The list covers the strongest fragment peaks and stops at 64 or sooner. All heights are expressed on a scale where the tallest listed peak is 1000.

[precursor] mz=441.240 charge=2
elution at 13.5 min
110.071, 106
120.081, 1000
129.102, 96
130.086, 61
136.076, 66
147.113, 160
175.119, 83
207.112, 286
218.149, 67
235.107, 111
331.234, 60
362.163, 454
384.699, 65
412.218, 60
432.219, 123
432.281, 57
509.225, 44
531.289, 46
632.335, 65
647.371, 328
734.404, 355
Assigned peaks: 120.08 Imm-F, 734.40 y7, 647.37 y6, 207.11 a2, 147.11 y1, 235.11 b2, 129.10 y1-H2O, 218.15 y2, 130.09 y1-NH3, 331.23 y3, 432.28 y4
Peptide: FSSQTIAK
P(correct): 99%
Modifications: none; Theoretical neutral mass: 880.4654 Da; Share of listed intensity explained: 70%; Backbone bonds with an ion: 6 of 7; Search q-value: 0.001; Precursor neutral mass: 880.465 Da

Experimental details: enzyme=trypsin. These spectra were measured on Orbitrap Astral.